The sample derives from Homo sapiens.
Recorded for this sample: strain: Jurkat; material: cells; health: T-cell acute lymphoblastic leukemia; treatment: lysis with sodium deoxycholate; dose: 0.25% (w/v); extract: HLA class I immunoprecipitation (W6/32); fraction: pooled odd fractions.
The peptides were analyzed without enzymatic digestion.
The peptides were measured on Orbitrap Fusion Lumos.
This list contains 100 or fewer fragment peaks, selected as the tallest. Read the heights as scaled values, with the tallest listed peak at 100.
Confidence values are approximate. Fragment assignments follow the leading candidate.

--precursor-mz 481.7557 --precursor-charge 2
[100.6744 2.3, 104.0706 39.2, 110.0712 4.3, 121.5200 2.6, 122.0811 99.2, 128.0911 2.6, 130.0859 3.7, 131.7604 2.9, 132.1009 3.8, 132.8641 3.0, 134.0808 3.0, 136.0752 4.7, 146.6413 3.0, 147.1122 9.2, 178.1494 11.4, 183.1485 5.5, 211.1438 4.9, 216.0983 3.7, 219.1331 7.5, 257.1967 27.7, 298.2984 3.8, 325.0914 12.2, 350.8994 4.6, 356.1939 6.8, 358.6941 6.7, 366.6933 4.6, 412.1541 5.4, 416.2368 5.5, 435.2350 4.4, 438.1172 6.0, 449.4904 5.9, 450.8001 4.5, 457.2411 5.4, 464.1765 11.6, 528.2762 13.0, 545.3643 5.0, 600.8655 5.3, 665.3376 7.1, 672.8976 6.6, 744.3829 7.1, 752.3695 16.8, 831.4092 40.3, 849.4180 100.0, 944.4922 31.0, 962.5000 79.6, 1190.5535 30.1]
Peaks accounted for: 132.1009 is y1 +L | 219.1331 is y2 +S | 356.1939 is y3 +H | 457.2411 is y4 +T | 528.2762 is y5 +A | 665.3376 is y6 +H | 752.3695 is y7 +S | 849.4180 is y8 +P | 211.1438 is b2 +LP | 435.2350 is b4 +SH | 744.3829 is b7 +ATH | 831.4092 is b8 +S | 183.1485 is a2 | 962.5000 is precursor | 110.0712 is immonium H
Proposed peptides:
1) LPSHATHSL (confidence 99%)
Formula: C42H67N13O13 | Calculated monoisotopic mass: 961.4981 Da | Mass error: -1.3 ppm | Intensity explained: 46% | Bonds covered: 8 of 8 | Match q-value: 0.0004 | From protein: Breast cancer type 2 susceptibility protein (BRCA2, P51587) | Taxon: Homo sapiens | Precursor neutral mass: 961.497 Da | Order not shown by the fragments: none